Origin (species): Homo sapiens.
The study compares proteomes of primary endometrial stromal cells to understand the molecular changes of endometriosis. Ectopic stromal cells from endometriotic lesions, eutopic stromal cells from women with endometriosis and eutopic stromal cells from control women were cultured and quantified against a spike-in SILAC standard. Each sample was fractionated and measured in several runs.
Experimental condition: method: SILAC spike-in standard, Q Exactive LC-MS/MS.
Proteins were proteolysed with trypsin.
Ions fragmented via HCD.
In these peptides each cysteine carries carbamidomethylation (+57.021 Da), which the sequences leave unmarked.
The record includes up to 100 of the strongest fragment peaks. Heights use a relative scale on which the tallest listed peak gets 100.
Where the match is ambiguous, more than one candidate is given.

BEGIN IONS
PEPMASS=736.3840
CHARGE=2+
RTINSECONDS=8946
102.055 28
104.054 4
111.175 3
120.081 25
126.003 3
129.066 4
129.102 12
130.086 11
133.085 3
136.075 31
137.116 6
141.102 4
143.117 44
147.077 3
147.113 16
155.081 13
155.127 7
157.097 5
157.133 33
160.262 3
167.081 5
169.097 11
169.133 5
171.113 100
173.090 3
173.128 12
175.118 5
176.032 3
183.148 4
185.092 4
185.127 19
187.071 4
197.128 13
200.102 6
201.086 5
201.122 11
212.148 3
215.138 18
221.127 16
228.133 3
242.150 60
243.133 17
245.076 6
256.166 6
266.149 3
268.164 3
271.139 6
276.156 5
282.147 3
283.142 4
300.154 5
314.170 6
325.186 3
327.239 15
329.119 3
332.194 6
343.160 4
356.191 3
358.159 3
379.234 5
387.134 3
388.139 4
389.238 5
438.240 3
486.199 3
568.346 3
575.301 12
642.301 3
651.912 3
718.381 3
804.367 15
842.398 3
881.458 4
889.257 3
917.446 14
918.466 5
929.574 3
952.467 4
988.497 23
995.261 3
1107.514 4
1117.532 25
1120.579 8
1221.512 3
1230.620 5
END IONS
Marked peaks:
| m/z | ion |
|---|---|
| 147.113 | y1 +K |
| 276.156 | y2 +Q[+0.9840] |
| 389.238 | y3 +L |
| 575.301 | y5 +GE |
| 804.367 | y7 +ND |
| 917.446 | y8 +L |
| 988.497 | y9 +A |
| 1117.532 | y10 +E |
| 1230.620 | y11 +I |
| 171.113 | b2 +VA |
| 242.150 | b3 +A |
| 129.102 | y1-H2O |
| 130.086 | y1-NH3 |
| 143.117 | a2 |
| 256.166 | internal-AAI |
| 300.154 | internal-GEL |
| 314.170 | internal-AIE |
| 343.160 | internal-LND |
| 102.055 | imm E |
Shortlist:
1. VAAIEALNDGELQ[+0.9840]K (99%)
Explained intensity: 47%
Bond coverage: 10 of 13
Measured neutral mass: 1470.753 Da